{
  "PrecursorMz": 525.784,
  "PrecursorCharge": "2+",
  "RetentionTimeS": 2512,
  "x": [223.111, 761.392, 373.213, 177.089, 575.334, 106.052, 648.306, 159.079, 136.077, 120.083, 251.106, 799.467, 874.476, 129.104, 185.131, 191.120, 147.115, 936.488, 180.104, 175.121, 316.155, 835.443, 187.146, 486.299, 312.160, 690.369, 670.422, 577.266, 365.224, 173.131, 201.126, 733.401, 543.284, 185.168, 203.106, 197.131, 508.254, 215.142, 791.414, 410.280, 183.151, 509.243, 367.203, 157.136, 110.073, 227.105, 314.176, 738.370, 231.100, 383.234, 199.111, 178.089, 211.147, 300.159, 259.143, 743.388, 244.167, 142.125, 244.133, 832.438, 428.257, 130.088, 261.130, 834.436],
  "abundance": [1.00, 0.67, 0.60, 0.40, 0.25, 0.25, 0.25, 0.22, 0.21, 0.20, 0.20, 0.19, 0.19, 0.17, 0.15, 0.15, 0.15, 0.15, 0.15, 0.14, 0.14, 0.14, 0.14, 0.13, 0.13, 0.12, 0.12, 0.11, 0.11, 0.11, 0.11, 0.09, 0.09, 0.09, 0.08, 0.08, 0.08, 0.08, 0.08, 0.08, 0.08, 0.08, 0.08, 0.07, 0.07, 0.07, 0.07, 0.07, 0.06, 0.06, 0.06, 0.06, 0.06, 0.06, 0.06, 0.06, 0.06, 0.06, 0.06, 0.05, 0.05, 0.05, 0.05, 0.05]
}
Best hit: AFDKDAIIAS
ID confidence: 0.99
Modified residues: none; Molecular formula: C47H75N11O16; Backbone bonds with an ion: 5 of 9; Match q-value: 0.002; Cleavage: one end was not made by the enzyme
Identified fragments: {"106.05": "y(1)", "120.08": "imm F", "159.08": "y(2)-H2O", "177.09": "y(2)", "191.12": "a(2)", "300.16": "int. DAI", "428.26": "int. KDAI", "577.27": "b(5)", "648.31": "b(6)", "733.40": "a(7)", "743.39": "b(7)-H2O", "761.39": "b(7)", "874.48": "b(8)"}

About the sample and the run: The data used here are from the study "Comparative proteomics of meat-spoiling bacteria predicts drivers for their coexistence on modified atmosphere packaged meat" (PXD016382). The proteins underwent trypsin digestion. Setup: Q Exactive HF-X, HCD.